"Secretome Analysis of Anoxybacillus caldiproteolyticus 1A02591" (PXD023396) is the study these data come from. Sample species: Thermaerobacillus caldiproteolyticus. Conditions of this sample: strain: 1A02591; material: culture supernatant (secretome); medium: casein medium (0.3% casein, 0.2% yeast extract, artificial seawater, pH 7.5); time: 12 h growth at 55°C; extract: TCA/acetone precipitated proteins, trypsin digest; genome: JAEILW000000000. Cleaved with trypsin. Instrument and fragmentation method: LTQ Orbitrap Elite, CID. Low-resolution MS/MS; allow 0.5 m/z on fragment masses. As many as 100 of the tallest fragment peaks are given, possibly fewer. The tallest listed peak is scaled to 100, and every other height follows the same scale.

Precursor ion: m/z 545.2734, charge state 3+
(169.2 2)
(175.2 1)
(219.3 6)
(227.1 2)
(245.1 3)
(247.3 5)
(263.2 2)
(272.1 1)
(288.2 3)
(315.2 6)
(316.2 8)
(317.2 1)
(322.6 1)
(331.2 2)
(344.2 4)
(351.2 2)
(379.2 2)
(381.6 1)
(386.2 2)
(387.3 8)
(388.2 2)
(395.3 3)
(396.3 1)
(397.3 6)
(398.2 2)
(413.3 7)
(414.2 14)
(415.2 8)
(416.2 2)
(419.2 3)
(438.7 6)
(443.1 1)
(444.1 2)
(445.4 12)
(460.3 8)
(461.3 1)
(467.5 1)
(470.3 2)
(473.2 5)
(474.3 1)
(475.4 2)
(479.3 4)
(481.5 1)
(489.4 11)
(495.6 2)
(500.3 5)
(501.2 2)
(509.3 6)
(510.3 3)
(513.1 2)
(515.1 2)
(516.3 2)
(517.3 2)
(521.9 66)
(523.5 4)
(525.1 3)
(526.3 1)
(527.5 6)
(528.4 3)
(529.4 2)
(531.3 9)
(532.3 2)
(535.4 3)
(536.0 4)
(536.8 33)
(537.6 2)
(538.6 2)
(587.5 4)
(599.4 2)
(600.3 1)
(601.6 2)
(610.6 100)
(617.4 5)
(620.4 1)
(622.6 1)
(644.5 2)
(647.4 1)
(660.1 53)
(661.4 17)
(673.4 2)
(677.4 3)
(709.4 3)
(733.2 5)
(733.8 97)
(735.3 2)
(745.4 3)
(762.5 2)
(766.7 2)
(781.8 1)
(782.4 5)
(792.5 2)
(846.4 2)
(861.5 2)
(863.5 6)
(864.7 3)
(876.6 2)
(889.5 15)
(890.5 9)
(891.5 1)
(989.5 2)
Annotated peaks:
y3 +FPR 419.2
y5 +EE 677.4
y6 +D 792.5
y7 +P 889.5
y7++ 445.4
y8++ +K 509.3
y10++ +MA 610.6
y11++ +V 660.1
y12++ +F 733.8
y12+++ 489.4
y13+++ +P 521.9
b3 +APF 316.2
b6 +VMA 617.4
b7 +K 745.4
b9++ +PD 479.3
y4-NH3 531.3
a3 288.2
a4 387.3
y4-NH3 13C 532.3
y7 13C 890.5
ID: APFVMAKPDEEFPR
Match confidence: 99%
Intensity explained: 60%
Cleavages seen: 9 of 13
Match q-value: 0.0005
Taxon: Thermaerobacillus caldiproteolyticus
Measured neutral mass: 1632.798 Da
Residues whose order the peaks leave open: M5-A6, F12-R14